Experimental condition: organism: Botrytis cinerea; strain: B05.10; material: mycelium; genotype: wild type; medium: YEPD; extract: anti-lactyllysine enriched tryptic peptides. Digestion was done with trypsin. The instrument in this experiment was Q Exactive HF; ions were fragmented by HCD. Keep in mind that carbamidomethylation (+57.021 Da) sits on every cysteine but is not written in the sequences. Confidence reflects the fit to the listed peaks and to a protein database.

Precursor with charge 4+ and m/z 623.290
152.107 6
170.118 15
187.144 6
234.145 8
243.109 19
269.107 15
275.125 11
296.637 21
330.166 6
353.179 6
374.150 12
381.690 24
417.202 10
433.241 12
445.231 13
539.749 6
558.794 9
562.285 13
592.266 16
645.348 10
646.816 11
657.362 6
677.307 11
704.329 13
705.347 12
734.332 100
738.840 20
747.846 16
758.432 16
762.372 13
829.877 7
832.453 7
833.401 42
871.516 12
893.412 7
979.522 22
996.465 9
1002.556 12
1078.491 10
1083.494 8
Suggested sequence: HHGIM[+15.9949]IGMGQK[+86.0368]DSYVGDEAQSK 0.90
PTMs: oxidation on M5 and hydroxyisobutyrylation on K11 | Theoretical neutral mass: 2489.1315 Da | Bonds covered: 16 of 21 | Measured neutral mass: 2489.131 Da | Stretches of unproven order: G3-I4, G9-Q10, A19-Q20, S21-K22
Annotated peaks:
152.107 6 ?
170.118 15 ?
187.144 6 ?
234.145 8 y(2)
243.109 19 ?
269.107 15 ?
275.125 11 b(2)
296.637 21 b(5)++
330.166 6 internal K[+86.0368]D
353.179 6 b(6)++
374.150 12 internal GMGQ
381.690 24 b(7)++
417.202 10 y(8)++
433.241 12 y(4)
445.231 13 b(4)
539.749 6 b(10)++
558.794 9 ?
562.285 13 y(5)
592.266 16 b(5)
645.348 10 ?
646.816 11 b(11)++
657.362 6 ?
677.307 11 y(6)
704.329 13 b(12)++
705.347 12 b(6)
734.332 100 y(7)
738.840 20 b(13)-H2O++
747.846 16 b(13)++
758.432 16 ?
762.372 13 b(7)
829.877 7 ?
832.453 7 ?
833.401 42 y(8)
871.516 12 ?
893.412 7 b(8)
979.522 22 ?
996.465 9 y(9)
1002.556 12 ?
1078.491 10 b(10)
1083.494 8 y(10)